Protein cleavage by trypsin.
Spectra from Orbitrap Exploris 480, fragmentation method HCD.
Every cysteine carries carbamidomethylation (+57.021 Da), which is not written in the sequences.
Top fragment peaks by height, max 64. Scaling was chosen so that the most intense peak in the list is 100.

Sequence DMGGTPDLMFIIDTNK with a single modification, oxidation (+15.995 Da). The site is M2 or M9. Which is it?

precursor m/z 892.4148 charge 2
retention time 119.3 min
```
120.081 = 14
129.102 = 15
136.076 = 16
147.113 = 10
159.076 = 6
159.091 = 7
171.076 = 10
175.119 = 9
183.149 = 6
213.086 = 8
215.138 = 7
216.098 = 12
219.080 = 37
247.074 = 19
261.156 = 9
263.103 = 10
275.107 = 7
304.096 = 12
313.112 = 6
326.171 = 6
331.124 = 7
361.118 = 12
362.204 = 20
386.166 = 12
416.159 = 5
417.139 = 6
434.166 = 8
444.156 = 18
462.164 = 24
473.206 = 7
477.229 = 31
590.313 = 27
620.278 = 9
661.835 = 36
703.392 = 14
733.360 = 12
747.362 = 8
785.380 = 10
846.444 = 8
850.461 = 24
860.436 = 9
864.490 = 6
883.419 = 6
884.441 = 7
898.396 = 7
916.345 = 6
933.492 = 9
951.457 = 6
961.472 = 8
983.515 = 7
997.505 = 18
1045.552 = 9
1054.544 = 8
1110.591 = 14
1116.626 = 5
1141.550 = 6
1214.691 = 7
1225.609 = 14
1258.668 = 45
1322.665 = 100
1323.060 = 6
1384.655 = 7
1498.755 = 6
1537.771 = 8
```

site: M9 | peptide: DMGGTPDLM(+15.99)FIIDTNK. A fit to b5 at 462.164, y11^2+ at 661.835 and y11 at 1322.665 is obtained with M9 and not with M2.

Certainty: very strong
Peak assignments:
imm. F	120.081
y1-H2O	129.102
y1	147.113
GT internal	159.076
PD internal	213.086
TN internal	216.098
a2	219.080
b2	247.074
y2	261.156
b3	304.096
DTN-H2O internal	313.112
PDL internal	326.171
DTN internal	331.124
b4	361.118
y3	362.204
b5-H2O	444.156
b5	462.164
PDLM(+15.99) internal	473.206
y4	477.229
y5	590.313
PDLM(+15.99)F internal	620.278
y11^2+	661.835
y6	703.392
PDLM(+15.99)FI internal	733.360
y7	850.461
parent-H2O^2+	883.419
b9-H2O	916.345
y8	997.505
y9	1110.591
y10	1225.609
y11-CH4SO	1258.668
y11	1322.665
y14	1537.771